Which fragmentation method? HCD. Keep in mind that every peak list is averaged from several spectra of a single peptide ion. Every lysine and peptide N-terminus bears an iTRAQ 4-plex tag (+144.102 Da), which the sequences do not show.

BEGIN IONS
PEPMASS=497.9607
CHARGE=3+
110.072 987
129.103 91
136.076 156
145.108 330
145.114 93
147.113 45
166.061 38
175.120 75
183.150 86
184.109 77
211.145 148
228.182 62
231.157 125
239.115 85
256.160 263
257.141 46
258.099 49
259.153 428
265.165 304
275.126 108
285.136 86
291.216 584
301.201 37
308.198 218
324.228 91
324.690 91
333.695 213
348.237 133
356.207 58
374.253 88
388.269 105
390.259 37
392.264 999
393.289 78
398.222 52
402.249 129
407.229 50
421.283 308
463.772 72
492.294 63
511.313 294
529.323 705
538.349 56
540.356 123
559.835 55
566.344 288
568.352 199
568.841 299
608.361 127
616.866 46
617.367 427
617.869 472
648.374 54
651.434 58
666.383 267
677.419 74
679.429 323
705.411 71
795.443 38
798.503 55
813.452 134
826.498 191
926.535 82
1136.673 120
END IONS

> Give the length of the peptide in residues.
It has 10 residues.

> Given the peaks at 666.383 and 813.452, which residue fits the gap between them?
Difference 147.069, in line with phenylalanine (F) (residue mass 147.068).

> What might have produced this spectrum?
NPPLLFHHTK (prob. 0.99)

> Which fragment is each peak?
110.07 immonium H
145.11 tag ion
183.15 internal PL-CO
211.15 internal PL
231.16 a1+
239.12 internal HT
256.16 y3-H2O++
257.14 internal FH-CO
259.15 b1+
265.17 y3++
275.13 internal HH
285.14 internal FH
291.22 y1+
308.20 internal PPL
324.23 internal PLL
324.69 y4-H2O++
333.70 y4++
356.21 b2+
374.25 y2-H2O+
392.26 y2+
398.22 y5-H2O++
407.23 y5++
421.28 internal PPLL
463.77 y6++
511.31 y3-H2O+
529.32 y3+
538.35 a4+
559.84 y8-H2O++
566.34 b4+
568.35 internal PPLLF
568.84 y8++
608.36 y9-H2O++
617.37 y9++
617.87 y9++ iso1
648.37 y4-H2O+
651.43 a5+
666.38 y4+
679.43 b5+
705.41 internal PPLLFH
795.44 y5-H2O+
798.50 a6+
813.45 y5+
826.50 b6+
926.54 y6+
1136.67 y8+

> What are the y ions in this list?
y1, y2, y3, y4, y5, y6, y8 and y9.

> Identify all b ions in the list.
b1, b2, b4, b5 and b6.